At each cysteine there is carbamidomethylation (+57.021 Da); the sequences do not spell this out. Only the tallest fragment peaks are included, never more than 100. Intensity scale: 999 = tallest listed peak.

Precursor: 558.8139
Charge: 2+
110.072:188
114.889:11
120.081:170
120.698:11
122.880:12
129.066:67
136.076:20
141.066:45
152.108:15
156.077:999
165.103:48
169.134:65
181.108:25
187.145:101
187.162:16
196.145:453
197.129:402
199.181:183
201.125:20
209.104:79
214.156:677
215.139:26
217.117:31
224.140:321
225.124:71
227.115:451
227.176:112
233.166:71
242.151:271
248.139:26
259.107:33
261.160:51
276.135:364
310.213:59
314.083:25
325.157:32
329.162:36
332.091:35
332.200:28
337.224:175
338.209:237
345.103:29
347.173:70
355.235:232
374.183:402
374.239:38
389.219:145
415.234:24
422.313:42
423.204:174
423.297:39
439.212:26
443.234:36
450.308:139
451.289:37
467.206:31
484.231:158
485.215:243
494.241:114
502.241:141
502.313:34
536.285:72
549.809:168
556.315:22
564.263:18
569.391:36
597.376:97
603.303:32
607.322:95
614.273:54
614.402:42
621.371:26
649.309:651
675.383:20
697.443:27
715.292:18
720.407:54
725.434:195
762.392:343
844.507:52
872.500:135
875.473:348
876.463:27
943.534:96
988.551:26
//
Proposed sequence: QLLHSPFFK
Confidence in the match: 70%
Other possibilities: another sequence or form (prob. 30%)
Neutral mass: 1115.613 Da
Identified fragments: 110.07 is imm. H | 120.08 is imm. F | 214.16 is a2 | 224.14 is b2-H2O | 225.12 is b2-NH3 | 242.15 is b2 | 337.22 is b3-H2O | 338.21 is b3-NH3 | 355.24 is b3 | 549.81 is precursor-H2O²⁺ | 607.32 is y5-H2O | 762.39 is y6 | 875.47 is y7 | 988.55 is y8

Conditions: Origin (species): Mus musculus. Sample details: strain: EGFP-SSC cell line; material: spermatogonial stem cell lysate; treatment: H3K9me2 peptide bait; time: 48 h differentiation co-culture; extract: biotin-streptavidin peptide pull-down, on-bead digest. Peptides were produced with trypsin as the protease. Acquired on Orbitrap Fusion Lumos. Note that fragments of known charge are reported as if singly charged.